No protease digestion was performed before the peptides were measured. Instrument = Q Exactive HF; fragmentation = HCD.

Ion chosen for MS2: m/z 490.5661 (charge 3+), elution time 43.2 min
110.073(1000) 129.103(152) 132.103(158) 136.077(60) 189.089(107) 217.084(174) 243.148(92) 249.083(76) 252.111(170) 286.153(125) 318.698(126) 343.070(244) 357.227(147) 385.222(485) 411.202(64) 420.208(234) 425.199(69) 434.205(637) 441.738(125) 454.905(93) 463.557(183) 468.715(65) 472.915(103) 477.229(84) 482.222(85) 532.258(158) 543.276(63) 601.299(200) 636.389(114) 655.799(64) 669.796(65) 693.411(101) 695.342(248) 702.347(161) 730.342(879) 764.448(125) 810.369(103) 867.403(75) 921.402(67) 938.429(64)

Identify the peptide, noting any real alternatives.
1. REVM[Oxidation]QDYRDEL (confidence 99%)

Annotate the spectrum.
385.222,b3
695.342,y5
532.258,b4
132.103,y1
357.227,a3
286.153,b2
810.369,y6
669.796,b10^2
136.077,immonium Y

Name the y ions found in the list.
y1, y5 and y6.

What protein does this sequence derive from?
Condensin-2 complex subunit D3 (NCAPD3, P42695), residues 1228 to 1238.

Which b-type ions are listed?
b2, b3, b4 and b10.

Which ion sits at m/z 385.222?
m/z 385.222 is labelled b3, which refers to the first 3 residues (REV), charge 1+.